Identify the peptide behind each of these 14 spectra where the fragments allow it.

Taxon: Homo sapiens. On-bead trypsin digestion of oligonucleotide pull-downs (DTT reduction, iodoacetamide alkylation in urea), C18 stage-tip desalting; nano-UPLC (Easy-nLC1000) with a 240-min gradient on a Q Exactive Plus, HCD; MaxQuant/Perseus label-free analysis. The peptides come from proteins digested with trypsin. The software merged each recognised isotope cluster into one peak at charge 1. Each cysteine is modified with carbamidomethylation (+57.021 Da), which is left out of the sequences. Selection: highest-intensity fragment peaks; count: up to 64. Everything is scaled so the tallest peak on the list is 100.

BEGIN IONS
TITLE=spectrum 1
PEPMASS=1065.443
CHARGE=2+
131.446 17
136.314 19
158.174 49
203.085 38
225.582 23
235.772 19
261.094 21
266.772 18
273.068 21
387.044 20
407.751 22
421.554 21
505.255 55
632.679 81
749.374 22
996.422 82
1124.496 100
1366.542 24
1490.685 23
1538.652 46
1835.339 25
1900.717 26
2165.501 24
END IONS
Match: AMMEEGEDLQSCMICVAR - 0.90
Peak identities: 505.255 (y4) | 749.374 (y6 +MI) | 1124.496 (y9 +QSC) | 1538.652 (y13) | 203.085 (b2 +AM)

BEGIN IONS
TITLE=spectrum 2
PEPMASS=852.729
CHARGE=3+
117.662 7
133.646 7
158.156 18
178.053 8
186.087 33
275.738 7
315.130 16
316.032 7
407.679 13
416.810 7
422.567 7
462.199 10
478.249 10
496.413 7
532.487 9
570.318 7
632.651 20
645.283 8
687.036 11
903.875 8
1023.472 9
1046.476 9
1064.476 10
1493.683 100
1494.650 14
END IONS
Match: NAEFLTCNIPTSNASNNMVTTEK - 0.90
Peak identities: 478.249 (y4) | 1023.472 (y9) | 1493.683 (y14) | 186.087 (b2 +NA) | 315.130 (b3 +E) | 462.199 (b4 +F)

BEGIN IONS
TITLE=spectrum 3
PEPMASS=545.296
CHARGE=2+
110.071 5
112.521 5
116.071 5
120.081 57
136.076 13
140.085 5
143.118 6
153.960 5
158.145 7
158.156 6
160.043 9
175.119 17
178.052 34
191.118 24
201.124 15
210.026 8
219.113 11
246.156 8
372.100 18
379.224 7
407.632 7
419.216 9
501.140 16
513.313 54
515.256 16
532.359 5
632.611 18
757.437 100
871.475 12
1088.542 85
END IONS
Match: FANPFPAAVR - 0.90
Peak identities: 175.119 (y1 +R) | 513.313 (y5) | 757.437 (y7 +PF) | 379.224 (y7++) | 871.475 (y8 +N) | 219.113 (b2 +FA) | 191.118 (a2) | 120.081 (immonium F)

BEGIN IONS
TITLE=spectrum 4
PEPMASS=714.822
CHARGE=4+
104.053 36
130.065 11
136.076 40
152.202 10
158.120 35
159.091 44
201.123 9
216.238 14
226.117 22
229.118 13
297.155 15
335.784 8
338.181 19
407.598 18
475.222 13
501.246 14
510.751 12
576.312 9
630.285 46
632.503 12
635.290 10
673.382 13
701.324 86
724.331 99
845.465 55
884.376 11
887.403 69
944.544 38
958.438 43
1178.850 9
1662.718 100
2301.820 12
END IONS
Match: QSHAASAAPQASSPPDYTMAWAEYYR - 0.90
Peak identities: 338.181 (y2 +YR) | 501.246 (y3 +Y) | 630.285 (y4 +E) | 701.324 (y5 +A) | 887.403 (y6 +W) | 958.438 (y7 +A) | 1662.718 (y13) | 724.331 (b8) | 475.222 (b10++ +PQ) | 510.751 (b11++ +A) | 635.290 (b7-H2O) | 226.117 (internal-PQ) | 297.155 (internal-APQ) | 104.053 (immonium M) | 136.076 (immonium Y) | 159.091 (immonium W)

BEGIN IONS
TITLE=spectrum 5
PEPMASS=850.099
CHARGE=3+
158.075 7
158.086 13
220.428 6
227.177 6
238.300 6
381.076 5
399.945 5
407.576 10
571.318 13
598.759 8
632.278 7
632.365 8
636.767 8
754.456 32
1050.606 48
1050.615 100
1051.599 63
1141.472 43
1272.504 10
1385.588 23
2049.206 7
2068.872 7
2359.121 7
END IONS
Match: IEAAHCLACDMLIPAQPQLLQR - 0.60
Peak identities: 754.456 (y6) | 1050.606 (y9 +PAQ) | 1141.472 (b10) | 1272.504 (b11 +M) | 636.767 (b11++) | 1385.588 (b12 +L)

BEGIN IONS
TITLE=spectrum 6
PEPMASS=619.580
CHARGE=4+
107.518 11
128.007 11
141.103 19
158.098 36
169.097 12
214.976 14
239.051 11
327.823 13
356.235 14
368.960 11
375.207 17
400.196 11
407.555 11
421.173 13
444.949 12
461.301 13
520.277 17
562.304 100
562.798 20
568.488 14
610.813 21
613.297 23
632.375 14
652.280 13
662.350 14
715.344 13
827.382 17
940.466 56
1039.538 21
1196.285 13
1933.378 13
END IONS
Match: IRDTPEDIVLEAPASGLAFHPAR - 0.60
Peak identities: 562.304 (y11++) | 375.207 (y11+++) | 662.350 (y13++ +EA) | 827.382 (b7) | 940.466 (b8 +I) | 1039.538 (b9 +V) | 520.277 (b9++) | 141.103 (internal-AP-CO) | 169.097 (internal-AP)

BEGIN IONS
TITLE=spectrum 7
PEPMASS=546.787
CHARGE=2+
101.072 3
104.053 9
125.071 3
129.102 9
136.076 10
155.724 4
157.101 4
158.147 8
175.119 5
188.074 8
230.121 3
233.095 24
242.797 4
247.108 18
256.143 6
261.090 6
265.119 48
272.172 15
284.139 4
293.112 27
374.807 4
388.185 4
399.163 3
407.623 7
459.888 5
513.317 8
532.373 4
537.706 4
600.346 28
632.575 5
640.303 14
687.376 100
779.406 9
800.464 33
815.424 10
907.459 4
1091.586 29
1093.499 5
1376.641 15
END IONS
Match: EYLSSLQPR - 0.99
Peak identities: 175.119 (y1 +R) | 272.172 (y2 +P) | 513.317 (y4 +LQ) | 600.346 (y5 +S) | 687.376 (y6 +S) | 800.464 (y7 +L) | 293.112 (b2 +EY) | 388.185 (b3-H2O) | 265.119 (a2) | 101.072 (immonium Q) | 136.076 (immonium Y)

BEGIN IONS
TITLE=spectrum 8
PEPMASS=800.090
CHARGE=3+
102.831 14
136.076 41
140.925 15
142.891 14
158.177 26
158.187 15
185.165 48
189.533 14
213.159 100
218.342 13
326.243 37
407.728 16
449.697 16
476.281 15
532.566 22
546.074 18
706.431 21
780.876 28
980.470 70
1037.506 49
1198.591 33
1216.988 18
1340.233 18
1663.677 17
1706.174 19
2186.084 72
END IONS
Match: VLLIESLATMEPDSRPELQEK - 0.60
Peak identities: 1198.591 (y10) | 980.470 (y17++) | 2186.084 (y19 +LI) | 213.159 (b2 +VL) | 326.243 (b3 +L) | 185.165 (a2)

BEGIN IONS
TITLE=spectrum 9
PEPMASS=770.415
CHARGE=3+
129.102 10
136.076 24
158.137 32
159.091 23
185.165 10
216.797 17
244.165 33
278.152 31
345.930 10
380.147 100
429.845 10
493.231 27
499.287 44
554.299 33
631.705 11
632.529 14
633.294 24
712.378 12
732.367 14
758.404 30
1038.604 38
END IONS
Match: SPKPLLTGLMWAQQGTTPGTPK - 0.60
Peak identities: 244.165 (y2 +PK) | 499.287 (y5 +PGT) | 758.404 (y8 +GTT) | 1038.604 (b10) | 712.378 (b13++ +WAQ) | 129.102 (y1-H2O) | 159.091 (immonium W)

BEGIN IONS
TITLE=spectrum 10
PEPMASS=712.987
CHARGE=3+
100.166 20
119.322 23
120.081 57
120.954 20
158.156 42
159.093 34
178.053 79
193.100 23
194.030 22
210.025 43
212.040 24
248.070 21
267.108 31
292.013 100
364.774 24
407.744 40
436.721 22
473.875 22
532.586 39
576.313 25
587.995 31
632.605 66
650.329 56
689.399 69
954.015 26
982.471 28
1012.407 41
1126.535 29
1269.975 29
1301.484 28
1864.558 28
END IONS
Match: HEPLVLFCESCDTLTCR - 0.90
Peak identities: 650.329 (y5) | 1012.407 (y8 +SCD) | 1301.484 (y10 +CE) | 267.108 (b2 +HE) | 576.313 (b5 +PLV) | 689.399 (b6 +L) | 120.081 (immonium F)

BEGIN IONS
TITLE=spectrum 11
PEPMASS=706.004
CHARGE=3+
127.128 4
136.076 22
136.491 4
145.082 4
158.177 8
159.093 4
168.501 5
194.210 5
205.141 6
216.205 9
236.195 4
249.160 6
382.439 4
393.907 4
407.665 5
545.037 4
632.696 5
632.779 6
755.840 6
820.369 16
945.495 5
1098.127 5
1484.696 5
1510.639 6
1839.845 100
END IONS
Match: YLTVEQIMTCVADTCRR - 0.60
Peak identities: 755.840 (y12++) | 820.369 (y13++ +E) | 1839.845 (y15 +TV) | 249.160 (a2) | 136.076 (immonium Y)

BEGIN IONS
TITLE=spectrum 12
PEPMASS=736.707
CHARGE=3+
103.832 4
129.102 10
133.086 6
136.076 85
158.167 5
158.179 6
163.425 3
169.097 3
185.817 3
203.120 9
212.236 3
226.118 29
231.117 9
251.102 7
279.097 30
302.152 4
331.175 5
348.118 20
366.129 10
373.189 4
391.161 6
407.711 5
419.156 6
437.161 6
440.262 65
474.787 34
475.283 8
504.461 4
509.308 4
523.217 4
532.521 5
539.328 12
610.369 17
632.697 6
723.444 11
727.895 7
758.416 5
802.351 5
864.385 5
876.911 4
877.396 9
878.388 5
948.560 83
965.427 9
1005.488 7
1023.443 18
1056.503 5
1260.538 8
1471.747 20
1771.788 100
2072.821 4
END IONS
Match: MVAADNQDTSNLPQLAVPAPR - 0.90
Peak identities: 440.262 (y4) | 539.328 (y5 +V) | 610.369 (y6 +A) | 723.444 (y7 +L) | 948.560 (y9 +PQ) | 474.787 (y9++) | 231.117 (b2 +MV) | 302.152 (b3 +A) | 373.189 (b4 +A) | 1260.538 (b12) | 203.120 (a2) | 509.308 (internal-PQLAV)

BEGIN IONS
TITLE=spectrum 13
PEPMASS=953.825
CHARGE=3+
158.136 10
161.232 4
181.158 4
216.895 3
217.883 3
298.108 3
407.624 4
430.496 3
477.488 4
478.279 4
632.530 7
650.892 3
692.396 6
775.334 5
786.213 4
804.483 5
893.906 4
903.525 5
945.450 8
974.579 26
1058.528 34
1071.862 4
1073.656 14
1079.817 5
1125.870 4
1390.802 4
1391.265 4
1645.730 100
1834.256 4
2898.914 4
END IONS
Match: KGEQMNSAVLPEMENQVAVSSLSAVIK - 0.60
Peak identities: 804.483 (y8) | 974.579 (y10 +AV) | 1073.656 (y11 +V) | 775.334 (b7) | 945.450 (b9 +AV) | 1058.528 (b10 +L) | 893.906 (b16++)

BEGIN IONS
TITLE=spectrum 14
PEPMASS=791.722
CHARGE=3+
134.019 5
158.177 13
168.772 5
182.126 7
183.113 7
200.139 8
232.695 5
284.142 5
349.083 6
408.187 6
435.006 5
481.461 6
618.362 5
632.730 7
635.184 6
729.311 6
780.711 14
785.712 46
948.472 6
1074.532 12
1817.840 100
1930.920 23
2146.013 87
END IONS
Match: QVNTISEAIVAEEDEEGRLDR - 0.60
Peak identities: 1817.840 (y16) | 1930.920 (y17 +I) | 2146.013 (y19 +NT) | 200.139 (a2) | 785.712 (prec-H2O+++)